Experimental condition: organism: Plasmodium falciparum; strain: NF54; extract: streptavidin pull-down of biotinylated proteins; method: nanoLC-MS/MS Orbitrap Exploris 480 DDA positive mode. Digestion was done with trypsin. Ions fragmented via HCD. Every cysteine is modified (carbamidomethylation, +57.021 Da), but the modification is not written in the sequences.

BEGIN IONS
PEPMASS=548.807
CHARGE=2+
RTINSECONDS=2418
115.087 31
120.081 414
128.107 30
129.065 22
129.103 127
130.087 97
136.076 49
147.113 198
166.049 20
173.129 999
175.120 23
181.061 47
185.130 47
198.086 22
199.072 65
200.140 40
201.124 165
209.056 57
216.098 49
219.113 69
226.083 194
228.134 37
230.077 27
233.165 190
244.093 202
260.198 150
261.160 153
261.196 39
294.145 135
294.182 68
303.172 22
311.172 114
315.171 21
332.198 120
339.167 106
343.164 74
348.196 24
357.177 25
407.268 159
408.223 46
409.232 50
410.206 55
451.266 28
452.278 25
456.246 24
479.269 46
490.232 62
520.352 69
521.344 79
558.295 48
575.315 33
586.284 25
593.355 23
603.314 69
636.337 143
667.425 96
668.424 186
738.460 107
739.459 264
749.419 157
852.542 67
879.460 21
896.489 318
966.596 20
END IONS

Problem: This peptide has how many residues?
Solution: 9 residues long.

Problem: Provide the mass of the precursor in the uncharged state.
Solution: Computed: 1095.599 Da. Method: (m/z − 1.00728) × 2.

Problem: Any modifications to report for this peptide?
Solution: No, there is none to report.

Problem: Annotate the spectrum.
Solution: immonium F = 120.081, y1-18 = 129.103, y1-17 = 130.087, y1 = 147.113, a2 = 173.129, int NL-28 = 200.140, b2 = 201.124, int NL = 228.134, int DN = 230.077, y4^2 = 261.160, y2 = 294.182, int LDN = 343.164, b3 = 348.196, y3 = 407.268, int LDNL = 456.246, int FLDN = 490.232, b5-18 = 558.295, y5 = 636.337, y6 = 749.419, y7-17 = 879.460, y7 = 896.489

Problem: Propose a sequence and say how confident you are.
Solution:
* SIFLDNLFK	0.99

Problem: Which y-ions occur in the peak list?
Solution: y1, y2, y3, y4, y5, y6 and y7.

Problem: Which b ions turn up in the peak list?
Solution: b2 and b3.

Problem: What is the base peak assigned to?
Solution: The peak at m/z 173.129 comes from a2, that is, the first 2 residues (SI), charge 1+, minus CO.